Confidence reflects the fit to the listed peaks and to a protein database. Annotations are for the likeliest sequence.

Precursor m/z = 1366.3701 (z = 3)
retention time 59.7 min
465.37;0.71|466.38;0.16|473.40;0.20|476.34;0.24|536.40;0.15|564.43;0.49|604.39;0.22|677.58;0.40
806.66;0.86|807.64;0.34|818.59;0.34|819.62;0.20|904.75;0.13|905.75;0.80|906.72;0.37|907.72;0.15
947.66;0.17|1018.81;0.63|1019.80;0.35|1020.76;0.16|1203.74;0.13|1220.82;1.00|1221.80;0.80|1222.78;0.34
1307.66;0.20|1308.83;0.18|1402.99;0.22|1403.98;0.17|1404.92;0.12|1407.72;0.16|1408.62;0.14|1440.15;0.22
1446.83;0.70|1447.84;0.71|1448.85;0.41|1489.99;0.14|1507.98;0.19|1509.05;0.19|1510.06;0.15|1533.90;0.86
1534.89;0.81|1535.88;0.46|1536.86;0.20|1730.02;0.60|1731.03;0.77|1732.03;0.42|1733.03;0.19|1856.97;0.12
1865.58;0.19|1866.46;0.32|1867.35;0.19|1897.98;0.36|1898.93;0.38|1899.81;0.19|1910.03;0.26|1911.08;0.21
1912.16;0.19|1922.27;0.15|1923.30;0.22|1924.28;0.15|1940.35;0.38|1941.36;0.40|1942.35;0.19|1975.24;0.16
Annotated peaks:
476.34,y4
604.39,y5 +Q
818.59,y7 +TL
947.66,y8 +E
1446.83,y12
1533.90,y13 +S
1730.02,y15 +PV
465.37,b1 +(+304.21)-C(+57.02)
564.43,b2 +V
677.58,b3 +L
806.66,b4 +E
905.75,b5 +V
1018.81,b6 +I
1507.98,b11
1940.35,b12 +K(+304.21)
1203.74,y10-NH3
1402.99,b10-H2O
1489.99,b11-H2O
1922.27,b12-H2O
1923.30,b12-NH3
1220.82,b8 or y10
466.38,b1 iso1
807.64,b4 iso1
819.62,y7 iso1
906.72,b5 iso1
1019.80,b6 iso1
1403.98,b10-H2O iso1
1447.84,y12 iso1
1509.05,b11 iso1
1534.89,y13 iso1
1731.03,y15 iso1
1924.28,b12-NH3 iso1
1941.36,b12 iso1
Best hit: (+304.21)-C(+57.02)VLEVISDSLSK(+304.21)PSPM(+15.99)PVSPEC(+57.02)LETLQGDER
How sure: fairly confident, 90%
Alternatives: none in contention
Chemical formula: C160[13C]14H290N44[15N]2O60S3; Calculated monoisotopic mass: 4096.0628 Da; Backbone bonds with an ion: 15 of 30; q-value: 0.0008; Observed mass: 4096.088 Da; Order taken from the database: S7-S11, P13-M16, P17-V18, P20-L23, T25-L26, G28-R31

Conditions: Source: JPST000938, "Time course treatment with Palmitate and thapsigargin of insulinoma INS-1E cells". The specimen is from Rattus rattus. The sample: material: INS-1E insulinoma cells; strain: INS-1E. Enzyme used for proteolysis: trypsin. Note that the data were acquired on LTQ Orbitrap Velos with CID fragmentation. Expect fragment mass errors of up to 0.5 m/z.